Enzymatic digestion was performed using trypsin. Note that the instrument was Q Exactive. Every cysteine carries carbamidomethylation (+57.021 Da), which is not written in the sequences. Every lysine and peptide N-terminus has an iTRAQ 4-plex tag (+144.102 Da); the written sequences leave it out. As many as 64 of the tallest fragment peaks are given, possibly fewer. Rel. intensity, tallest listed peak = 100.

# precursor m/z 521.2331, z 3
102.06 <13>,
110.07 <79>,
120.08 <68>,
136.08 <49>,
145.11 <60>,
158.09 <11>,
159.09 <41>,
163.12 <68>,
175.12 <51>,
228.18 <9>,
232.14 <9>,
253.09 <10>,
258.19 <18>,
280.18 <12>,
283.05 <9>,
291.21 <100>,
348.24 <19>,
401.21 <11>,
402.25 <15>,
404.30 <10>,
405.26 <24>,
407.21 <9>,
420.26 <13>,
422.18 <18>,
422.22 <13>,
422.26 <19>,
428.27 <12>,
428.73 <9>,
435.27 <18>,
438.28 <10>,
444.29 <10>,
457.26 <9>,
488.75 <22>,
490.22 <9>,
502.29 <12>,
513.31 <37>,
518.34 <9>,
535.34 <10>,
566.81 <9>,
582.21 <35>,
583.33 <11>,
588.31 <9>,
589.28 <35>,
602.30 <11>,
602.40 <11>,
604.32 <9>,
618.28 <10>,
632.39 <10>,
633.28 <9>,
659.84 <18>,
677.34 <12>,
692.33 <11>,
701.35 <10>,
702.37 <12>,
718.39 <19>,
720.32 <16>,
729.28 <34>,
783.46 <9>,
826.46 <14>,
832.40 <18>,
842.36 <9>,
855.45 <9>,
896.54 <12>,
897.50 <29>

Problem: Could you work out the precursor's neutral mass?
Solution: Result 1560.677 Da; calc: (m/z − 1.00728) × 3.

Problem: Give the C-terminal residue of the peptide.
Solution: Arginine, i.e. R.

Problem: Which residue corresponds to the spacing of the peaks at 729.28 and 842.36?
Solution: Gap of 113.08 observed, consistent with residue mass 113.08 for leucine or isoleucine (L/I).

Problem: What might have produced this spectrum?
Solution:
- HSYGMLFCSCR (confidence 99%)

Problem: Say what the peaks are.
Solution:
| m/z | ion |
|---|---|
| 175.12 | y_1 |
| 422.18 | y_3 |
| 582.21 | y_4 |
| 729.28 | y_5 |
| 842.36 | y_6 |
| 589.28 | b_4 |
| 720.32 | b_5 |
| 158.09 | y_1-NH3 |
| 692.33 | a_5 |
| 110.07 | immonium H |
| 120.08 | immonium F |
| 136.08 | immonium Y |
| 145.11 | tag ion |

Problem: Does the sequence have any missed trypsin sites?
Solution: There are none.

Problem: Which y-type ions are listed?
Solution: y1, y3, y4, y5 and y6.